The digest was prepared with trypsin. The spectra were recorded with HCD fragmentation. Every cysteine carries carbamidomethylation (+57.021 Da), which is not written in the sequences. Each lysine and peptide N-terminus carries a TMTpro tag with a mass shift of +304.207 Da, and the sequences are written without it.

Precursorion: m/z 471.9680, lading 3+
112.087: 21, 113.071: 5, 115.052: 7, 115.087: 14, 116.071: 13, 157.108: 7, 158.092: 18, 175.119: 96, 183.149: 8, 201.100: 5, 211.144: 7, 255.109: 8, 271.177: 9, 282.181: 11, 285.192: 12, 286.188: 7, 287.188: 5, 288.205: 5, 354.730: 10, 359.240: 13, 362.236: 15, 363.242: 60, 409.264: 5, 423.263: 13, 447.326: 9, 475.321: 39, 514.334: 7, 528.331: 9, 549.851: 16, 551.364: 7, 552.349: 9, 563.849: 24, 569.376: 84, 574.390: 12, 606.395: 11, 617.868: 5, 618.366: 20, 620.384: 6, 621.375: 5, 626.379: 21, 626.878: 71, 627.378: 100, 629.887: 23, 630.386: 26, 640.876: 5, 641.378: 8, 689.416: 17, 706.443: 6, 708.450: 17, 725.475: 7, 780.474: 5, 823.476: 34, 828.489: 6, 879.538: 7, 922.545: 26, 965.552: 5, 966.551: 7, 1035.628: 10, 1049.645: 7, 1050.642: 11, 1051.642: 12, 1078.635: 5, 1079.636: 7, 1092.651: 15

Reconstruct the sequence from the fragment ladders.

With m/z 471.9680 and charge 3+, the precursor has a neutral mass of 1412.882 Da.

y ladder from the C-terminus, baseline water + proton = 19.018:
y1 175.119: +156.101 = R
y2 288.205: +113.086 = L/I
y3 359.240: +71.035 = A
y5 569.376: +210.136 = a gap (could be L/I + P, in either order)
y6 725.475: +156.099 = R
Going from the last y ion to the whole peptide (MH+): 688.41 = an unassigned stretch

b ladder, starting at 1.007 for a proton, read from the N-terminus:
b1 362.236: +361.229 = G with the terminal +304.21
b2 475.321: +113.085 = L/I
b3 574.390: +99.069 = V
b4 689.416: +115.026 = D

Reading, N- to C-terminus: GLVDR[210.136]ALR (unresolved stretches are given as masses). L stands for leucine or isoleucine, which have the same mass.

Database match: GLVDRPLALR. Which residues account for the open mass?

210.136 Da is PL, whose residues add up to 210.137.
Whole peptide: calculated 1412.879 Da, measured 1412.882.

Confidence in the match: 99%
Labelled peaks:
  112.087 immonium R-NH3
  157.108 y1-H2O+
  158.092 y1-NH3+
  175.119 y1+
  183.149 internal-PL-CO
  211.144 internal-PL
  271.177 y2-NH3+
  282.181 internal-PLA
  285.192 y5++
  288.205 y2+
  354.730 y6-NH3++
  359.240 y3+
  362.236 b1+
  363.242 y6++
  423.263 b5++
  447.326 a2+
  475.321 b2+
  528.331 b7++
  552.349 y5-NH3+
  563.849 b8++
  569.376 y5+
  574.390 b3+
  620.384 b9++
  689.416 b4+
  708.450 y6-NH3+
  725.475 y6+
  823.476 y7-NH3+
  828.489 b5-NH3+
  922.545 y8-NH3+
  1035.628 y9-NH3+